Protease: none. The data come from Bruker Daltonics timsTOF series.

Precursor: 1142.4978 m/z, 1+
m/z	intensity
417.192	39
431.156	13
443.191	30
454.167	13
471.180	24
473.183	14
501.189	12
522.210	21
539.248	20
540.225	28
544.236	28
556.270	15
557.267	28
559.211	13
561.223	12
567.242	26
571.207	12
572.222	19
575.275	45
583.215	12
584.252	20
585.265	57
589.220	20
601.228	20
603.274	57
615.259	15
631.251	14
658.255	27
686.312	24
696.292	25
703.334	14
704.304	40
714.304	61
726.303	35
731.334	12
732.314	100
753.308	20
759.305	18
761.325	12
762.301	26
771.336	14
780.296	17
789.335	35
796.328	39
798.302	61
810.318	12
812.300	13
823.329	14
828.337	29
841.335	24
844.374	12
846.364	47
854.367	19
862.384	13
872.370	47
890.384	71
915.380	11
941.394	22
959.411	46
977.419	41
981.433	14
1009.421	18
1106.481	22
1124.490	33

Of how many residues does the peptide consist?
The peptide is 10 residues long.

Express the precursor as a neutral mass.
Taking the proton mass 1.00728 off the m/z and then multiplying by 1 gives 1141.491 Da.

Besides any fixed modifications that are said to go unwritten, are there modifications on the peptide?
The answer is no.

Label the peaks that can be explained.
m/z 540.225: y5
m/z 726.303: y6
m/z 841.335: y7
m/z 417.192: b4
m/z 603.274: b5
m/z 732.314: b6
m/z 789.335: b7
m/z 890.384: b8
m/z 977.419: b9
m/z 522.210: y5-H2O
m/z 823.329: y7-H2O
m/z 585.265: b5-H2O
m/z 714.304: b6-H2O
m/z 771.336: b7-H2O
m/z 872.370: b8-H2O
m/z 959.411: b9-H2O
m/z 575.275: a5
m/z 862.384: a8
m/z 1124.490: parent-H2O
m/z 431.156: int DWE
m/z 544.236: int IDWE

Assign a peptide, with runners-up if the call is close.
STIDWEGTSF
Estimated confidence: confident

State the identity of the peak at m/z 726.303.
m/z 726.303 is identified as y6, representing the last 6 residues (WEGTSF), charge 1+.